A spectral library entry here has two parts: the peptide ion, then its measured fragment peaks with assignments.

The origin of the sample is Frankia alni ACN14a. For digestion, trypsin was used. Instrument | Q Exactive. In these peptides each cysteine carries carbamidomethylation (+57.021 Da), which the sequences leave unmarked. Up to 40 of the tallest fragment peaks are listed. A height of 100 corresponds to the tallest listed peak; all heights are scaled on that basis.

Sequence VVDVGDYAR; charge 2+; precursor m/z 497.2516
(70.066 22.3)
(72.082 97.0) [immonium V]
(84.081 5.0)
(86.097 31.4)
(110.072 14.9)
(115.087 4.9)
(120.081 42.5)
(129.102 5.5)
(136.076 14.4) [immonium Y]
(143.118 3.9)
(147.113 4.1)
(171.115 4.5)
(171.149 100.0) [a2+]
(175.119 26.3) [y1+]
(187.108 12.0) [internal VD-CO]
(191.118 20.9)
(199.144 30.8) [b2+]
(215.102 6.5) [internal VD]
(219.113 9.8)
(223.156 6.7)
(251.103 4.8)
(251.150 7.2)
(314.171 22.0) [b3+]
(330.675 4.6)
(334.140 5.9)
(409.220 26.5) [y3+]
(501.319 4.5)
(530.257 8.4)
(534.264 5.7)
(569.330 8.3)
(581.268 30.4) [y5+]
(588.345 7.8)
(659.385 6.4)
(662.404 4.9)
(680.336 24.5) [y6+]
(743.441 6.4)
(774.409 12.4)
(795.363 56.8) [y7+]
(881.381 4.3)
(894.432 4.7) [y8+]
Confidence in the match: secure, 99%

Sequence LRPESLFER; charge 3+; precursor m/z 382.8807
(86.097 100.0) [immonium L/I]
(110.072 7.3)
(120.081 35.5) [immonium F]
(129.066 8.7)
(131.082 7.2)
(136.076 47.6)
(143.118 7.2)
(147.113 7.5)
(156.077 25.3)
(171.077 15.0)
(175.119 59.7) [y1+]
(187.144 10.8)
(189.087 11.0) [internal ES-CO]
(217.082 8.1) [internal ES]
(226.118 7.8) [y3++]
(235.144 25.3)
(253.166 18.1) [b2-NH3+]
(255.145 10.4)
(270.193 8.5) [b2+]
(272.172 9.1)
(282.181 14.3)
(304.162 19.8) [y2+]
(308.197 7.0)
(311.504 9.5)
(353.220 10.2)
(381.213 10.5)
(385.257 26.0)
(418.225 14.3)
(451.230 66.8) [y3+]
(456.294 8.5)
(466.752 69.0)
(496.289 13.4) [b4+]
(503.261 7.8)
(551.320 15.2)
(555.325 9.7) [a5+]
(564.313 8.0) [y4+]
(565.310 22.8) [b5-H2O+]
(583.321 29.6) [b5+]
(652.370 23.1)
(758.386 7.3)
Confidence in the match: secure, 99%

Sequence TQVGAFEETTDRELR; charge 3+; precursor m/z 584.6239
(136.076 3.8)
(159.113 4.1)
(175.119 18.6) [y1+]
(183.113 3.4)
(183.149 8.9)
(195.077 20.4)
(202.119 5.9) [a2+]
(211.145 6.2)
(212.103 7.6) [b2-H2O+]
(223.108 3.3)
(230.114 69.1) [b2+]
(277.117 4.3) [internal FE]
(287.177 6.5) [y4++]
(288.203 27.8) [y2+]
(329.183 4.7) [b3+]
(386.701 9.8) [y6-NH3++]
(445.738 7.6) [y7++]
(510.260 8.5) [y8++]
(544.938 3.9)
(545.273 5.0)
(568.326 3.3)
(573.348 11.2) [y4+]
(574.785 6.6) [y9++]
(603.846 5.3)
(648.314 16.7) [y10++]
(652.374 19.4)
(683.836 10.5) [y11++]
(712.345 84.3) [y12++]
(753.370 4.7) [y13-NH3++]
(761.380 4.6)
(761.879 100.0) [y13++]
(772.396 21.6) [y6-NH3+]
(817.396 15.8) [y14-NH3++]
(873.440 5.0) [y7-NH3+]
(982.535 3.9)
(1002.484 4.9) [y8-NH3+]
(1131.517 3.7)
(1136.484 4.8)
(1235.563 5.3)
(1236.551 3.3)
Confidence in the match: secure, 99%

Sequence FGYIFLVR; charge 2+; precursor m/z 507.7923
(72.081 3.8) [immonium V]
(86.097 17.8) [immonium L/I]
(113.071 4.5)
(120.081 100.0) [immonium F]
(130.065 2.3)
(132.081 1.9)
(136.076 93.5) [immonium Y]
(158.093 2.0) [y1-NH3+]
(159.092 3.0)
(161.074 2.5)
(175.119 18.8) [y1+]
(177.102 12.2) [a2+]
(193.098 2.3)
(201.124 3.0)
(205.097 16.4) [b2+]
(229.118 3.2)
(233.165 22.0) [internal IF-CO]
(247.129 6.4)
(249.160 14.2) [internal YI-CO]
(257.161 4.9) [y2-NH3+]
(261.160 12.5) [internal IF]
(274.187 4.8) [y2+]
(277.155 3.7) [internal YI]
(323.139 3.3)
(334.176 2.4) [internal GYI]
(368.161 14.2) [b3+]
(370.244 2.8) [y3-NH3+]
(376.187 3.9)
(386.215 3.0)
(387.271 10.6) [y3+]
(442.276 2.1)
(453.251 2.4) [a4+]
(481.245 1.9) [b4+]
(517.315 3.0) [y4-NH3+]
(534.340 56.7) [y4+]
(616.307 3.0)
(647.424 35.6) [y5+]
(729.390 1.7)
(810.488 16.2) [y6+]
(867.509 27.1) [y7+]
Confidence in the match: secure, 99%